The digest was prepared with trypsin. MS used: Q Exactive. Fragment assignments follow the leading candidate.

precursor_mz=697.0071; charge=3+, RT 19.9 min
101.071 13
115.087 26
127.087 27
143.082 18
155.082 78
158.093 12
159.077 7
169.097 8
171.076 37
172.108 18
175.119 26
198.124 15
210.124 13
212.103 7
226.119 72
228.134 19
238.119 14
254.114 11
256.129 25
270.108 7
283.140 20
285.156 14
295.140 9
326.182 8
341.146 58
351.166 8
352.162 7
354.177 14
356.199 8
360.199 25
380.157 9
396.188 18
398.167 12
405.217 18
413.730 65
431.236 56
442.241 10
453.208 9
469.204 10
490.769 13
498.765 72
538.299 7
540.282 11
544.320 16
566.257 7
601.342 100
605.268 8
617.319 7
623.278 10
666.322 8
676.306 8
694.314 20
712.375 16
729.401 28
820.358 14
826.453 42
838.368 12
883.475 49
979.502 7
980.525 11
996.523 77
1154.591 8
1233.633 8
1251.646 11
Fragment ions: y_1+ +R at 175.12 | y_3+ +GQ at 360.20 | y_10+ at 996.52 | y_10++ at 498.77 | y_12+ +GT at 1154.59 | y_13+ +P at 1251.65 | b_11+ at 838.37 | y_1-NH3+ at 158.09 | y_10-NH3+ at 979.50 | y_11-H2O++ at 540.28 | y_13-H2O+ at 1233.63 | y_13-H2O++ at 617.32 | b_5-H2O+ at 352.16 | b_11-H2O+ at 820.36 | internal PGA at 226.12 | internal PGT-H2O at 238.12 | internal PGT at 256.13 | internal DGP at 270.11 | internal GPQ at 283.14 | internal PGAD at 341.15 | internal PGADG at 398.17 | Q immonium at 101.07
Interpretation: GSPGADGPAGAPGTPGPQGISGQR, 60%; or another sequence or form, 40%
Precursor neutral mass: 2087.999 Da